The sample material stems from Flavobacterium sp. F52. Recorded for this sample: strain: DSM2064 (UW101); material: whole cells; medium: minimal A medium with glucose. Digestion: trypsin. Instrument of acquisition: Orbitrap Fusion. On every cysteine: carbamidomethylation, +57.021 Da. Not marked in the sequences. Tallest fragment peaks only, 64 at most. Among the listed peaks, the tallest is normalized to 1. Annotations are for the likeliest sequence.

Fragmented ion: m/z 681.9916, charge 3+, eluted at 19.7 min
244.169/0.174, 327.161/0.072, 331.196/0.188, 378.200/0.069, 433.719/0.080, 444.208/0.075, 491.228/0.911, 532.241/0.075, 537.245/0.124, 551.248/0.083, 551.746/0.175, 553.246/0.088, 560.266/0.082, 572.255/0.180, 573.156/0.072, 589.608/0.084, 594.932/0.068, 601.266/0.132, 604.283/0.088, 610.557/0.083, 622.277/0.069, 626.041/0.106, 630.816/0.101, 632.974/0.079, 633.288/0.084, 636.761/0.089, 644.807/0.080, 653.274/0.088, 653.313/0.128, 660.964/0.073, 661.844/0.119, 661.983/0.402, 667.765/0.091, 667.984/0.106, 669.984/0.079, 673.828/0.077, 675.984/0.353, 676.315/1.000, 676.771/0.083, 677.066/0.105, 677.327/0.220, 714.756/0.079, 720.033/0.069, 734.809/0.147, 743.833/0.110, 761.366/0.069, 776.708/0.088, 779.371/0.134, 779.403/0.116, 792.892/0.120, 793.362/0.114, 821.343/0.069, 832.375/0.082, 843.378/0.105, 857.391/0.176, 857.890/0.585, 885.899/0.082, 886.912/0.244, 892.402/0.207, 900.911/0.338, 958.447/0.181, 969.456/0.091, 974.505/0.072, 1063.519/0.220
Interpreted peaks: y2 = 244.169, y3 = 331.196, b6++ = 433.719, b7++ = 491.228, b8-NH3++ = 551.248, y15+++ = 632.974, b9++ = 633.288, prec-H2O+++ = 675.984, prec-NH3+++ = 676.315, b11-NH3++ = 734.809, y7 = 779.403, b13++ = 857.391, b14-NH3++ = 892.402, b14++ = 900.911, y9 = 1063.519
Potential peptides:
- FRYNREDHFYGVESPK (90%)
Chemical formula: C93H130N26O27 | Calculated mass: 2042.9599 Da | Precursor mass error: -3.4 ppm | Intensity explained: 42% | Observed mass: 2042.953 Da | Residues the ladder does not order: R2-E6, H8-F9, Y10-E13, P15-K16